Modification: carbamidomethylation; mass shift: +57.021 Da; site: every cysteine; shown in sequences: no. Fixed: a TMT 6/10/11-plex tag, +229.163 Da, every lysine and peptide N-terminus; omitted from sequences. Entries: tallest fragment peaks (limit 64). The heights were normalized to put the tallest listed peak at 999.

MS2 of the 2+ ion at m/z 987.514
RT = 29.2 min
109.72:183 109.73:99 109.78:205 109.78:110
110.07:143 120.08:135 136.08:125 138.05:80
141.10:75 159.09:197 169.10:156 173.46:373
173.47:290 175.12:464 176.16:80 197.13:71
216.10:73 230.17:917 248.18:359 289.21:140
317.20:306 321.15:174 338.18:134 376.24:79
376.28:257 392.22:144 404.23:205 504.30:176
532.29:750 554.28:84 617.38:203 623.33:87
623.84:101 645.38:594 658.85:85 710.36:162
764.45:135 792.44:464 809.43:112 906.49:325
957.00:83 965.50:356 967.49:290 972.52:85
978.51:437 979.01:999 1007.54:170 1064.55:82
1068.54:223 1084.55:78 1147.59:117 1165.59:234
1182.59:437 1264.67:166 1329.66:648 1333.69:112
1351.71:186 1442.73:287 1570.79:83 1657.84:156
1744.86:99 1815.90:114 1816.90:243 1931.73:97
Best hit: SSQLFNTGTVSWVYR
Posterior probability: 0.99
Could also be: n/a
Mods: only the fixed ones
Formula: C87[13C]4H137N22[15N]O26
Monoisotopic mass: 1973.0210 Da
Share of listed intensity explained: 72%
Bond coverage: 13 of 14
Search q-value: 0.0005
Protein match: Uncharacterized protein (CTHT_0019630, G0S347)
Location: 111-125
Taxon: Chaetomium thermophilum
Precursor neutral mass: 1973.013 Da
Residues whose order the peaks leave open: W12-V13
Ion assignments:
  120.08 imm. F
  136.08 imm. Y
  159.09 imm. W
  175.12 y1
  216.10 internal SQ
  230.17 intact tag
  289.21 a1
  317.20 b1
  321.15 y2-NH3
  338.18 y2
  376.24 a2
  404.23 b2
  504.30 a3
  532.29 b3
  617.38 a4
  623.33 y4
  645.38 b4
  710.36 y5
  764.45 a5
  792.44 b5
  809.43 y6
  906.49 b6
  967.49 y8
  978.51 precursor-H2O^2
  979.01 precursor-NH3^2
  1007.54 b7
  1064.55 b8
  1068.54 y9
  1147.59 b9-H2O
  1165.59 b9
  1182.59 y10
  1264.67 b10
  1329.66 y11
  1333.69 b11-H2O
  1351.71 b11
  1442.73 y12
  1570.79 y13
  1657.84 y14

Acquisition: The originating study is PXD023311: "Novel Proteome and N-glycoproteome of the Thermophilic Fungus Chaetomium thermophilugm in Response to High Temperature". The sample was sourced from Thermochaetoides thermophila. The sample: strain: CGMCC 3.17990; material: mycelium; medium: CCM medium; time: 3 days growth; temperature: 30, 50 and 55 °C mixed in one TMT set; fraction: 16. Digestion of the proteins employed trypsin. Which instrument and fragmentation? Q Exactive Plus and HCD.